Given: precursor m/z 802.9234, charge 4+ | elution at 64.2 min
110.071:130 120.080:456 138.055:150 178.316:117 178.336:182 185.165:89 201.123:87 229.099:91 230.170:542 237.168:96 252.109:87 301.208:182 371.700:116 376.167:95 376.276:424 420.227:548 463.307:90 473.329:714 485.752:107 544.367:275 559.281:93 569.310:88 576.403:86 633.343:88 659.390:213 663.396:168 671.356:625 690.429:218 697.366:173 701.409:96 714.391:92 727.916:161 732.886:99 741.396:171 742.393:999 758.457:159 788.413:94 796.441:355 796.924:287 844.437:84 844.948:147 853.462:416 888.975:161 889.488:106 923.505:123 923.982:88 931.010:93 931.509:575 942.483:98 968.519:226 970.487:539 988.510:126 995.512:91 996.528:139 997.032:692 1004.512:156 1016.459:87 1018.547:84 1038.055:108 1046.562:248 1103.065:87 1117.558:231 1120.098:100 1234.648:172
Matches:
- [TMT6plex]-APSADAPMFVMGVNHEK[TMT6plex]YDNSLK[TMT6plex] (prob. 99%)
Modified residues: a TMT 6/10/11-plex tag on the N-terminus, a TMT 6/10/11-plex tag on K17 and a TMT 6/10/11-plex tag on K23
Explained intensity: 59%
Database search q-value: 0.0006
Protein's organism: Homo sapiens
Precursor neutral mass: 3207.664 Da
Fragment annotation: H immonium = 110.071, F immonium = 120.080, int. SL = 201.123, int. PM = 229.099, cleaved tag = 230.170, int. NH = 252.109, b1+ = 301.208, int. PMF = 376.167, y1+ = 376.276, y10+++ = 569.310, y7++ = 663.396, b5+ = 671.356, y4+ = 690.429, y8++ = 727.916, b6+ = 742.393, y9++ = 796.441, y10-NH3++ = 844.948, y10++ = 853.462, y12++ = 931.509, y6+ = 968.519, b8+ = 970.487, y13-NH3++ = 988.510, y13++ = 997.032, y14-NH3++ = 1038.055, y14++ = 1046.562, b9+ = 1117.558, y15++ = 1120.098

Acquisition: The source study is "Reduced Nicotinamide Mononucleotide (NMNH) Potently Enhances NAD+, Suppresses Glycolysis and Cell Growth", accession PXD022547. organism=Homo sapiens. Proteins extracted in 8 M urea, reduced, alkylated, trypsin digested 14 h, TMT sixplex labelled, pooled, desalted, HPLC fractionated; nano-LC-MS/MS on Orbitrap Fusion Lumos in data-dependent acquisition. Recorded for this sample: material: cultured cells. The proteins underwent trypsin digestion. Acquisition: HCD on Orbitrap Fusion Lumos.